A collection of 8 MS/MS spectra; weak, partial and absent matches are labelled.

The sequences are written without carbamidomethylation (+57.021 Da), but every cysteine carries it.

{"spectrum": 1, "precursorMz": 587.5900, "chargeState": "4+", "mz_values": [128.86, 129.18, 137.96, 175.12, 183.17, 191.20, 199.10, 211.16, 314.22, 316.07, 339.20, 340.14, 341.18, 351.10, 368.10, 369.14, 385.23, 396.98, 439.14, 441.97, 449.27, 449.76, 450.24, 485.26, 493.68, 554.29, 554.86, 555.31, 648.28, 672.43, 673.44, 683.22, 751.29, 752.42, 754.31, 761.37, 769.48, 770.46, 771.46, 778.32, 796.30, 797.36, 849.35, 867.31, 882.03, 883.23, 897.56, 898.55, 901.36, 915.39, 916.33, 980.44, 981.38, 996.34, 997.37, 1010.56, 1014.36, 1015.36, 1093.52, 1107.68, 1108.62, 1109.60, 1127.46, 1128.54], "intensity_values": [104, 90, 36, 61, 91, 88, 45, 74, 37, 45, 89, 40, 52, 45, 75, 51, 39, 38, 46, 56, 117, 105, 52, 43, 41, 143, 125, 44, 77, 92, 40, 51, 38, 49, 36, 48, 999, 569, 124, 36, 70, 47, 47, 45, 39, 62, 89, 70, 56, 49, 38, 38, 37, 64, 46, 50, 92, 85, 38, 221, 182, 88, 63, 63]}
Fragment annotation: -
Top hit: none found

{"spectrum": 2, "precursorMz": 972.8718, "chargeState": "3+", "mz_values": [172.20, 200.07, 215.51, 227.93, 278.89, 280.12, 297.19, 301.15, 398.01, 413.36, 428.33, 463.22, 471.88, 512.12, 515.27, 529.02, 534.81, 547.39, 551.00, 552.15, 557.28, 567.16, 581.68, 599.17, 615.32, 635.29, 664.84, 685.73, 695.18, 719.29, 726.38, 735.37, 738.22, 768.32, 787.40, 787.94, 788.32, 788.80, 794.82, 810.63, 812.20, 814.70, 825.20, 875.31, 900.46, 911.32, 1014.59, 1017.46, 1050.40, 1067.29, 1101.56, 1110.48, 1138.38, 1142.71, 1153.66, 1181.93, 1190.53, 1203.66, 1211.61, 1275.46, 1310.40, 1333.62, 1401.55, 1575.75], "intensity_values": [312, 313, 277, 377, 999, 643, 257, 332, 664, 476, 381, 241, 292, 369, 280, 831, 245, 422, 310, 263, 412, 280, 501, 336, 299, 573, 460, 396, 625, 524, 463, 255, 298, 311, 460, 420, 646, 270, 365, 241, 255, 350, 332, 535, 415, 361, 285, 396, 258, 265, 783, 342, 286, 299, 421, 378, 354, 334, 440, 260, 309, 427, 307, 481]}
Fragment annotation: -
Top hit: unassigned

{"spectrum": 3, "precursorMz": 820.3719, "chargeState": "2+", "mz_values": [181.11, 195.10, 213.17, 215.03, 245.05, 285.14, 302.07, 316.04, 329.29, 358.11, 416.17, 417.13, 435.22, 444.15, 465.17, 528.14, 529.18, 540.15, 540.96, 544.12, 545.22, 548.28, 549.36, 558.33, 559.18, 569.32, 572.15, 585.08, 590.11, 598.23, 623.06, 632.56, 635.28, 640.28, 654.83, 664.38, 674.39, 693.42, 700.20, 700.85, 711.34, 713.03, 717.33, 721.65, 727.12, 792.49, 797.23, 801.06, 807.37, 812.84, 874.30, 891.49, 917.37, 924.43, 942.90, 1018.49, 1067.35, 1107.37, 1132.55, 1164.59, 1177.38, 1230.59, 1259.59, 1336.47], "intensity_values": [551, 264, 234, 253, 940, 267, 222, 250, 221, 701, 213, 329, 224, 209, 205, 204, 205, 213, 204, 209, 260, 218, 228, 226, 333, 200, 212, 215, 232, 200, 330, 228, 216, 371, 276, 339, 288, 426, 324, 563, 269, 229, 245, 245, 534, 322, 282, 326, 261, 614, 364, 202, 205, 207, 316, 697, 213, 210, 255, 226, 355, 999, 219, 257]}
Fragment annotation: -
Top hit: not identified

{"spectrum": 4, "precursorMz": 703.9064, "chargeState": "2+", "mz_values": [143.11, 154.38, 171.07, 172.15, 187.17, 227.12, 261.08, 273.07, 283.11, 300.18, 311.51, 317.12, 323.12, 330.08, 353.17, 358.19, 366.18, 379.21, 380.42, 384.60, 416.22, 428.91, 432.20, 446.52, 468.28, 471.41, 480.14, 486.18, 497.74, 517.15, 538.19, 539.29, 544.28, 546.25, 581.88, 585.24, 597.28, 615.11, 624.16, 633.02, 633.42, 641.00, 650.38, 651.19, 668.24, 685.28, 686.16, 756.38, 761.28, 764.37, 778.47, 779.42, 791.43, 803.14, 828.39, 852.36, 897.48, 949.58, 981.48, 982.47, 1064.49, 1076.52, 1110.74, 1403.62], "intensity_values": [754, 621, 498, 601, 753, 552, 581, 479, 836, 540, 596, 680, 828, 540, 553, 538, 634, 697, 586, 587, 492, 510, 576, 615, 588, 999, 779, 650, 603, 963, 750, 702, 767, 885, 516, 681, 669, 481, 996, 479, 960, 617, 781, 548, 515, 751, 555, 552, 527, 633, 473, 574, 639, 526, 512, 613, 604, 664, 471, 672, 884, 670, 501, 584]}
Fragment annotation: -
Top hit: unassigned

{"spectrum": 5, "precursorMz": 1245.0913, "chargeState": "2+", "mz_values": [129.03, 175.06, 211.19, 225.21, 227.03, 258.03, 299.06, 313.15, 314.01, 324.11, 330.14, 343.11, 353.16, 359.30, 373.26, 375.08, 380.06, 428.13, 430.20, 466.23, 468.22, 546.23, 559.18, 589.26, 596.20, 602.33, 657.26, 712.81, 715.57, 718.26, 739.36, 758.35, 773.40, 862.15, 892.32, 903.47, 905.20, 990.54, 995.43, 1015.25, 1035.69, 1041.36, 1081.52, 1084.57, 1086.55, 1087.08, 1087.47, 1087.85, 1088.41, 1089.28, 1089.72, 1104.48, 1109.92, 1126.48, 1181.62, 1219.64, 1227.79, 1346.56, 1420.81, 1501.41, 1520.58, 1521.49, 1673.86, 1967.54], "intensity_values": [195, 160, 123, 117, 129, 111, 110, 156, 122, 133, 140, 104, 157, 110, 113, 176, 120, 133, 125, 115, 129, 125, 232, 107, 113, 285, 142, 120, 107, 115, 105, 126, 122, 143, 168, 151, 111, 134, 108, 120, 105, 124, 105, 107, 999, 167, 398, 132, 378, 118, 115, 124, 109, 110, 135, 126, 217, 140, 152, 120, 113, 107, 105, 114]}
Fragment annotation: -
Top hit: unidentified

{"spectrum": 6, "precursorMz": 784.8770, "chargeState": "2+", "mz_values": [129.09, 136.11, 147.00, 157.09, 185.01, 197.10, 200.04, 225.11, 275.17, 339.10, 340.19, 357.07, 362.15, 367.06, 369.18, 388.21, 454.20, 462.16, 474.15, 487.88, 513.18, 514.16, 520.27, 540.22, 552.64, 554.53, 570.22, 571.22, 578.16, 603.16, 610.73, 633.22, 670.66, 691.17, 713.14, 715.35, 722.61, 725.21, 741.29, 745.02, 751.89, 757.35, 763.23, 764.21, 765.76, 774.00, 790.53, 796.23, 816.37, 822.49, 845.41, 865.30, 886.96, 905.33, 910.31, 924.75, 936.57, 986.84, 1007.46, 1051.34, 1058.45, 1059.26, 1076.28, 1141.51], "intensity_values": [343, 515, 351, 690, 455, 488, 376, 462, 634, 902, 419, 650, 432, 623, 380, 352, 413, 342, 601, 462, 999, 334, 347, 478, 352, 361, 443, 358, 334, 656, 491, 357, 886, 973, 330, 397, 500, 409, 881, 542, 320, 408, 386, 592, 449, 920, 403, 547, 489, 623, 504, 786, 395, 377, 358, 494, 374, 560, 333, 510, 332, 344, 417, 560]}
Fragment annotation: -
Top hit: no confident match

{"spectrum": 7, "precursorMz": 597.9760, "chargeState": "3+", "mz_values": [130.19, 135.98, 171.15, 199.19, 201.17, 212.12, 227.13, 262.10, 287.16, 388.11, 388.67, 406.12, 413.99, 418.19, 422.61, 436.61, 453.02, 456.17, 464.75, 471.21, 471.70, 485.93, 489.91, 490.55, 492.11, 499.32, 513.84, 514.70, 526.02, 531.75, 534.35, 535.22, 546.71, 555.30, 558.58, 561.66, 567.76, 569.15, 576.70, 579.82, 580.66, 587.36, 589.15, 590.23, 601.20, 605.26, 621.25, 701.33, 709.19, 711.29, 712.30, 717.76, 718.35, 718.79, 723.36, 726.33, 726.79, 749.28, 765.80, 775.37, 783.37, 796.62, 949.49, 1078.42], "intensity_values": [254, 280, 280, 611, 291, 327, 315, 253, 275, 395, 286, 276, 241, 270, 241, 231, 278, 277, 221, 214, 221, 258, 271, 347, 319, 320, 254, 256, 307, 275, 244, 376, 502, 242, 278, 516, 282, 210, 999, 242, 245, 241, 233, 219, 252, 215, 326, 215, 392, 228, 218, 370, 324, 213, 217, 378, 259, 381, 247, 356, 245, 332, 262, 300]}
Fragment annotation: imm(Y) = 135.98, a2 = 199.19, b2 = 227.13, b7++ = 422.61, y10++ = 621.25, y12++ = 726.33, y13++ = 783.37, y8 = 949.49
Top hit: IINPNYQLKDEDTTK
Probability correct: 35%

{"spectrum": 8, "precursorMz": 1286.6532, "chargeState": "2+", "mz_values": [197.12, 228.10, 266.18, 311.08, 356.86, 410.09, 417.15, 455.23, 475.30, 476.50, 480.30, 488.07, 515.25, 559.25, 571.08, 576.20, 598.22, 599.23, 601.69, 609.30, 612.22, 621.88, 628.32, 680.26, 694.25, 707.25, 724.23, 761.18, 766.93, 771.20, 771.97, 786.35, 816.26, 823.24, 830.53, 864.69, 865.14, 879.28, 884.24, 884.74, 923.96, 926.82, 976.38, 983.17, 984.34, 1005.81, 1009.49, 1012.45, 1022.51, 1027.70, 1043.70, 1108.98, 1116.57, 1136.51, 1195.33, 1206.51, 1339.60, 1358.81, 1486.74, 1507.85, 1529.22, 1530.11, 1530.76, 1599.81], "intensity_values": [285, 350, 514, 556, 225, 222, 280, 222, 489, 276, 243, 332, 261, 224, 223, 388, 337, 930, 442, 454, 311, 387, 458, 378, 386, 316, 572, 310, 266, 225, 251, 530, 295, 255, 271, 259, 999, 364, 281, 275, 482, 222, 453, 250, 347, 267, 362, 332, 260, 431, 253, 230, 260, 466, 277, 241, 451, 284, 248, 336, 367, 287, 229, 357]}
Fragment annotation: a8 = 816.26, y15++ = 865.14, y9 = 1022.51, y12 = 1339.60, y14 = 1599.81
Top hit: LSPVNFADEPYGFIVSLDNSFIK
Probability correct: 60%

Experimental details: The material is from Trichodesmium erythraeum IMS101. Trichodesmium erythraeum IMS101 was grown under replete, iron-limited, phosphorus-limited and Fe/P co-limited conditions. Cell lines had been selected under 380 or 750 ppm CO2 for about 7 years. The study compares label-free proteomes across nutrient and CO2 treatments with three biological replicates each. Proteins extracted, embedded in polyacrylamide tube gel, reduced, alkylated, trypsin digested, peptides extracted; label-free LC-MS/MS on Orbitrap Fusion. Recorded for this sample: strain: IMS101. Peptides were produced with trypsin as the protease. Tandem mass spectra were obtained on Orbitrap Fusion. Fragment masses are of low resolution, good to about 0.5 m/z.